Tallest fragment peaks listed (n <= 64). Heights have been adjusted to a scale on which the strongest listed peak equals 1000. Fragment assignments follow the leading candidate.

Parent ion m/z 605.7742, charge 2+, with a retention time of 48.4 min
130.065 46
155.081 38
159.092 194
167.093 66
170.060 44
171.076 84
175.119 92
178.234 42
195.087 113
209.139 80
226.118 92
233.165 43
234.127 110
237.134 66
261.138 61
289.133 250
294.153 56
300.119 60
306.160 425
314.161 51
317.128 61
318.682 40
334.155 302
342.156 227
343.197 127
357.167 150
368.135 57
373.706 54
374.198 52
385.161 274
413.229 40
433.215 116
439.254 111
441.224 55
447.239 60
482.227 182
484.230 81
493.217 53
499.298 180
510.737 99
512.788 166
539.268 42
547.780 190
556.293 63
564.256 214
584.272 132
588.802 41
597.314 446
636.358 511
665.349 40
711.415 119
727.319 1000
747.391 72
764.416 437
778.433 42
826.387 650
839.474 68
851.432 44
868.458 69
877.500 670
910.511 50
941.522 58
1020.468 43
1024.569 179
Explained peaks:
y(1): 175.119
y(4): 433.215
y(5): 564.256
y(6): 727.319
y(7): 826.387
y(8)^2+: 482.227
y(9): 1020.468
y(9)^2+: 510.737
b(3): 385.161
b(4): 484.230
a(3): 357.167
Best hit: (+43.01)-FGHVYMGNSR [fairly confident]
Precursor mass error: -0.9 ppm
Share of listed intensity explained: 30%
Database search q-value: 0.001
Protein's organism: Homo sapiens
Residues the ladder does not order: G7-S9

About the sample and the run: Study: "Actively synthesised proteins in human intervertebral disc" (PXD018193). The sample was prepared from Homo sapiens. Experimental condition: material: annulus fibrosus; treatment: ex vivo explant culture with heavy arginine and lysine in hypoxia (1% oxygen); time: 7 days; medium: arginine- and lysine-free alpha-MEM with 10% dialysed FBS, Arg6 and Lys4. Protein digestion was performed with trypsin. Peptides were fragmented with HCD and the spectra were recorded on Orbitrap Fusion Lumos.